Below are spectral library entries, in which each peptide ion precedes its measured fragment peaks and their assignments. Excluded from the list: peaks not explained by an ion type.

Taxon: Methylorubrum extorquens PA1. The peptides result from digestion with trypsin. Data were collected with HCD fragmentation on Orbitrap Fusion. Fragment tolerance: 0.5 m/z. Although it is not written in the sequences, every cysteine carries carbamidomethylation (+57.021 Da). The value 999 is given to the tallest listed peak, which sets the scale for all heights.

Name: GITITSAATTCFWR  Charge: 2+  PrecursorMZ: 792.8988
143.08: 341 [a(2)]
171.00: 343 [b(2)]
175.10: 195 [y(1)]
254.10: 732 [b(3)-H2O]
272.10: 999 [b(3)]
367.18: 305 [b(4)-H2O]
668.54: 237 [y(4)]
769.38: 351 [y(5)]
784.26: 196 [precursor-H2O(2+)]
870.51: 521 [y(6)]
941.49: 772 [y(7)]
1012.44: 376 [y(8)]
1013.53: 197 [y(8)+i]
1099.56: 439 [y(9)]
1183.69: 179 [y(10)-NH3]
1200.65: 314 [y(10)]
Certainty: firm, 99%